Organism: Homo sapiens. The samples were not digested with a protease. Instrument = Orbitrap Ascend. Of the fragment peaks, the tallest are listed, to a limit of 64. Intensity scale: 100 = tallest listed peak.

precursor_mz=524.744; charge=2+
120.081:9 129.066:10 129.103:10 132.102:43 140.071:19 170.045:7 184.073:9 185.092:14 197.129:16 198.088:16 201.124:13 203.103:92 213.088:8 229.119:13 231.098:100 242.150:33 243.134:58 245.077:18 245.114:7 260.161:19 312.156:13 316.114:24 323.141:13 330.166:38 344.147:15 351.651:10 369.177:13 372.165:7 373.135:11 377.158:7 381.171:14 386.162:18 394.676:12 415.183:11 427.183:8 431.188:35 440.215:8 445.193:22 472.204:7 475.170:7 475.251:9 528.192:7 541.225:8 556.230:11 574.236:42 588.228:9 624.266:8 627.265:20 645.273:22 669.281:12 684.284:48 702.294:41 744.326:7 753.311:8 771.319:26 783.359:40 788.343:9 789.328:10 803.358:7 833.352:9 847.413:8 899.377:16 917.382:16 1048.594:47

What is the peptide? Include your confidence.
TEVDEAGSQL
ID confidence: 99%
Other contenders: -

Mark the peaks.
internal-AG at 129.066, y1 at 132.102, internal-EV-CO at 201.124, a2 at 203.103, b2-H2O at 213.088, internal-EV at 229.119, b2 at 231.098, y2-H2O at 242.150, y2-NH3 at 243.134, internal-DE at 245.077, y2 at 260.161, b3-H2O at 312.156, internal-DEA at 316.114, b3 at 330.166, internal-EVD at 344.147, internal-DEAG at 373.135, internal-VDEA at 415.183, b4-H2O at 427.183, b4 at 445.193, y5 at 475.251, b5-H2O at 556.230, b5 at 574.236, b6-H2O at 627.265, b6 at 645.273, b7-H2O at 684.284, b7 at 702.294, b8-H2O at 771.319, b8 at 789.328, b9-H2O at 899.377, b9 at 917.382

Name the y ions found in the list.
y1, y2 and y5.

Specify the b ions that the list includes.
b2, b3, b4, b5, b6, b7, b8 and b9.